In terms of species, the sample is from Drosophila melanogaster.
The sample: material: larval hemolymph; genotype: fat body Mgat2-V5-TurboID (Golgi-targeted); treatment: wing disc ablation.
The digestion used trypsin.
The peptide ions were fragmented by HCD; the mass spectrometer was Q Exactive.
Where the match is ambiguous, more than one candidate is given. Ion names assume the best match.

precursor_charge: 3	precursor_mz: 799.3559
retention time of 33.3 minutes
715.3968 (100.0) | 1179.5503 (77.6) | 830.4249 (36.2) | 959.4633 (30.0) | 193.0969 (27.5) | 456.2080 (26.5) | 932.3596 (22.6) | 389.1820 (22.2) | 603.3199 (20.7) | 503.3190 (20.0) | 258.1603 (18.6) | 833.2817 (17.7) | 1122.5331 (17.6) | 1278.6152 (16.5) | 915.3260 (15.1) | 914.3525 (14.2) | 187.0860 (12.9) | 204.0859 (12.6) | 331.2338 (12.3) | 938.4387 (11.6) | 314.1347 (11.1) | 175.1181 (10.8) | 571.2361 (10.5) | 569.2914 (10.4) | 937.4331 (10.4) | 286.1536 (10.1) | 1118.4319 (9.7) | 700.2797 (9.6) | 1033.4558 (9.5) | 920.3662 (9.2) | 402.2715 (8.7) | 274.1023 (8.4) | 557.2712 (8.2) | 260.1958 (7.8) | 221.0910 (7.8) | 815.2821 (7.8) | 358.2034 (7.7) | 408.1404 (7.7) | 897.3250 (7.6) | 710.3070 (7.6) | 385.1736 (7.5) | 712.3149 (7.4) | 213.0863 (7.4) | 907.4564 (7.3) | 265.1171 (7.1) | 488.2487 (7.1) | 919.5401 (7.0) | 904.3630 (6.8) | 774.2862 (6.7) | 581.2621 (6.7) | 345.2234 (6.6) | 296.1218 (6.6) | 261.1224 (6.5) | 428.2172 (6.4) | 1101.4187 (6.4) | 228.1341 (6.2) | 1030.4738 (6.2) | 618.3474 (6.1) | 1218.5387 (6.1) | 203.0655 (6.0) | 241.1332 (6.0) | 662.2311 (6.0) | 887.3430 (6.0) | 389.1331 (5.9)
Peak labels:
m/z 260.1958: y2 +IK
m/z 331.2338: y3 +A
m/z 402.2715: y4 +A
m/z 503.3190: y5 +T
m/z 618.3474: y6 +D
m/z 715.3968: y7 +P
m/z 358.2034: y7++
m/z 830.4249: y8 +D
m/z 959.4633: y9 +E
m/z 1122.5331: y10 +Y
m/z 1179.5503: y11 +G
m/z 1278.6152: y12 +V
m/z 274.1023: b3 +SAD
m/z 389.1331: b4 +D
m/z 662.2311: b7 +SGE
m/z 833.2817: b9 +NG
m/z 932.3596: b10 +V
m/z 1118.4319: b11 +W
m/z 815.2821: b9-H2O
m/z 914.3525: b10-H2O
m/z 915.3260: b10-NH3
m/z 1101.4187: b11-NH3
m/z 904.3630: a10
m/z 193.0969: int GY-CO
m/z 203.0655: int DS
m/z 213.0863: int DP
m/z 221.0910: int GY
m/z 258.1603: int VW-CO
m/z 286.1536: int VW
m/z 296.1218: int PDT-H2O
m/z 314.1347: int PDT
m/z 385.1736: int PDTA
m/z 408.1404: int YED
m/z 456.2080: int PDTAA
m/z 569.2914: int PDTAAI
Leading candidate: SADDSGENGVWVGYEDPDTAAIK (secure, 99%)
Formula: C102H150N26O41
Calculated mass: 2395.0452 Da
Bonds covered: 16 of 22
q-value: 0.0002
Protein's organism: Drosophila melanogaster
Order not shown by the fragments: S1-D3, S5-E7, N8-G9, I22-K23